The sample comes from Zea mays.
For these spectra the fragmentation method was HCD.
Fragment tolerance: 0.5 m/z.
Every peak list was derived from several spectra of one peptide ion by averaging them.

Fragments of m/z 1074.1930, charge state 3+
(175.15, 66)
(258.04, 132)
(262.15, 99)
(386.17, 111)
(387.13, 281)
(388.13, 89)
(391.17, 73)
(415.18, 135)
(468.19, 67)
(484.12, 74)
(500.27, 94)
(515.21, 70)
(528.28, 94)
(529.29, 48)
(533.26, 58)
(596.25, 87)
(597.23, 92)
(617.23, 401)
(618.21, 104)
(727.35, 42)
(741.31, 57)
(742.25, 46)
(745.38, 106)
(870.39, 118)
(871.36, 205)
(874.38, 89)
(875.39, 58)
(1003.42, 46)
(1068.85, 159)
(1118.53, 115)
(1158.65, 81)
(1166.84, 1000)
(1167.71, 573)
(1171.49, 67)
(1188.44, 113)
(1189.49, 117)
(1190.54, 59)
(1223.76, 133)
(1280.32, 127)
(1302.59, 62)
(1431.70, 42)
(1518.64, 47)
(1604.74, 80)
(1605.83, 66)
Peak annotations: 175.15 (y1 +R), 262.15 (y2 +S), 391.17 (y3 +E), 617.23 (y5 +PE), 745.38 (y6 +K), 874.38 (y7 +E), 1003.42 (y8 +E), 1431.70 (y12), 1518.64 (y13 +S), 1166.84 (y21^2), 1223.76 (y22^2 +L), 533.26 (b4), 727.35 (y6-H2O), 258.04 (b2-H2O), 386.17 (b3-H2O), 387.13 (b3-NH3), 515.21 (b4-H2O), 870.39 (b7-H2O), 871.36 (b7-NH3), 1118.53 (y9 or y20^2), 1189.49 (y10 or b10), 388.13 (b3-NH3 13C), 618.21 (y5 13C), 875.39 (y7 13C)
Rank 1: QFQEQNLPGFLLSLSSELAN[Deamidated]EEKPEESR, firm
PTMs: deamidation on N20
Elemental formula: C140H218N36O51
Explained intensity: 62%
Bonds covered: 12 of 27
Residues whose order the peaks leave open: Q1-E4, Q5-N6, P8-S15, E17-N20, P24-E25